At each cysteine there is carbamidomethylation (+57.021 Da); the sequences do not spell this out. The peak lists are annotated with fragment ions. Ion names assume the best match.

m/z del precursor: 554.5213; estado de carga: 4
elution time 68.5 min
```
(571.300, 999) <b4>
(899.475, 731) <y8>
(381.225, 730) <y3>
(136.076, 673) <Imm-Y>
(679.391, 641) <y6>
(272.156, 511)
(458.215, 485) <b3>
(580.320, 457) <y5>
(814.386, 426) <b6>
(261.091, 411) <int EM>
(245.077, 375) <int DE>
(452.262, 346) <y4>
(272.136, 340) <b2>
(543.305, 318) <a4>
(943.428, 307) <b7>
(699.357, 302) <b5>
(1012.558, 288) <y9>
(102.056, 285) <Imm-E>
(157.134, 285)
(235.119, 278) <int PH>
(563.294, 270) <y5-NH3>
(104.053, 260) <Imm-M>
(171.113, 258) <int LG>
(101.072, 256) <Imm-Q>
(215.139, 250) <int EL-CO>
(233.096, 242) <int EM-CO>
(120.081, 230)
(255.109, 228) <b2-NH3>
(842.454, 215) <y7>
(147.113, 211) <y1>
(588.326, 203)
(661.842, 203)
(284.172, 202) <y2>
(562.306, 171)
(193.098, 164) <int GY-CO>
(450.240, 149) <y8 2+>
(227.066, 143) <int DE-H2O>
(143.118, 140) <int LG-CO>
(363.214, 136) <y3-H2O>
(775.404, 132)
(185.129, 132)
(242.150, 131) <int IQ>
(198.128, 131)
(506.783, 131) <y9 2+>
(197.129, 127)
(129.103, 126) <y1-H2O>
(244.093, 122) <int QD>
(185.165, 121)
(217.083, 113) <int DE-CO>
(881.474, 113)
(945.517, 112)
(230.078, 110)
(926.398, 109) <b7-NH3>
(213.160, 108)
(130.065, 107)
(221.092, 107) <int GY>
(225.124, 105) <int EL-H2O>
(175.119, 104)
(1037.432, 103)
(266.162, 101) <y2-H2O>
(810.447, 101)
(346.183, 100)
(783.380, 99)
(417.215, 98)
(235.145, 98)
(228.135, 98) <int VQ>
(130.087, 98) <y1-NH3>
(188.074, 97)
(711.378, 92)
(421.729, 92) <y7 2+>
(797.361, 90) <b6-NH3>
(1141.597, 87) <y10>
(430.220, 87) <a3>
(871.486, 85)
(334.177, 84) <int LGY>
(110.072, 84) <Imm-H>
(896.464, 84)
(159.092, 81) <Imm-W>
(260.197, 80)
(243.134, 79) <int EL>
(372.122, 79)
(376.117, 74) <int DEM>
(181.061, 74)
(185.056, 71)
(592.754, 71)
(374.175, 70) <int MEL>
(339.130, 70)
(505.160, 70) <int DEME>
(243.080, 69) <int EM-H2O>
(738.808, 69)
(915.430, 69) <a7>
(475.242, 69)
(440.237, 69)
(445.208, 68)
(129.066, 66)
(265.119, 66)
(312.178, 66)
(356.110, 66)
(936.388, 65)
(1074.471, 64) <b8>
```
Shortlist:
#1 DRWIQDEMELGYVQAPHK [0.99]
PTMs: none
Error: +1.5 ppm
From protein: Protein-arginine deiminase type-3 (PADI3, Q9ULW8)
Measured neutral mass: 2214.056 Da

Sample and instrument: Sample origin: Homo sapiens. The sample: material: bladder tissue; method: LC-MS/MS, Q Exactive HF. Fragmentation was done with HCD.